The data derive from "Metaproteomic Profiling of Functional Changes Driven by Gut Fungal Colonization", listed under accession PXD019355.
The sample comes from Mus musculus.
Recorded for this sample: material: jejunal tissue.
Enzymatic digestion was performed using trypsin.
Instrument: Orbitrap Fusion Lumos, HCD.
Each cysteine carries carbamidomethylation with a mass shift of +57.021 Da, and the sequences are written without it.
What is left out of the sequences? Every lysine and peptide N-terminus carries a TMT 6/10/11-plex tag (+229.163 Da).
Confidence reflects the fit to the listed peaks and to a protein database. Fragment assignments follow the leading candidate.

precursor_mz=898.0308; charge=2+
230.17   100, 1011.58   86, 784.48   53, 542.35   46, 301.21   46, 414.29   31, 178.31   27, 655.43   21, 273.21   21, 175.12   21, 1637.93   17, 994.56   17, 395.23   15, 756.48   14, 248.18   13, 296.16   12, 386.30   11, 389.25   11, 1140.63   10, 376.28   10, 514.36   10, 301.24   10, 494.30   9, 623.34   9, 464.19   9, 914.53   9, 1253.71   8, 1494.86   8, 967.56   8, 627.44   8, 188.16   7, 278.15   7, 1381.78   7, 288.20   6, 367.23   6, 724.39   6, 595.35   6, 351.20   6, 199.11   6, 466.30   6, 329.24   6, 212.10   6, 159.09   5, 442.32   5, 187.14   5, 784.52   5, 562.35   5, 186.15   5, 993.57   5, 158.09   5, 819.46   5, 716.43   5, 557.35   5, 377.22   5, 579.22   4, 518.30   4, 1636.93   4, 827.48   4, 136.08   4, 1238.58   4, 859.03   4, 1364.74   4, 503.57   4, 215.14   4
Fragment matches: [(175.12, "y1 +R"), (288.20, "y2 +L"), (389.25, "y3 +T"), (518.30, "y4 +E"), (716.43, "y6 +VV"), (914.53, "y8 +PT"), (1011.58, "y9 +P"), (1140.63, "y10 +E"), (1253.71, "y11 +L"), (1381.78, "y12 +Q"), (1494.86, "y13 +L"), (301.21, "b1 +A"), (414.29, "b2 +L"), (542.35, "b3 +Q"), (655.43, "b4 +L"), (784.48, "b5 +E"), (158.09, "y1-NH3"), (993.57, "y9-H2O"), (994.56, "y9-NH3"), (1364.74, "y12-NH3"), (273.21, "a1"), (386.30, "a2"), (514.36, "a3"), (627.44, "a4"), (756.48, "a5"), (187.14, "internal TL-CO"), (199.11, "internal PT"), (215.14, "internal TL"), (278.15, "internal PPT-H2O"), (296.16, "internal PPT"), (395.23, "internal PPTV"), (494.30, "internal PPTVV"), (623.34, "internal PPTVVE"), (230.17, "whole tag")]
Suggested sequence: ALQLEPPTVVETLR
Match probability: 0.99
Also possible: none
PTMs: only the fixed ones; Monoisotopic mass: 1794.0454 Da; Precursor error: +0.9 ppm; Species: Mus musculus; Neutral mass: 1794.047 Da; Peptide ends: one end was not made by the enzyme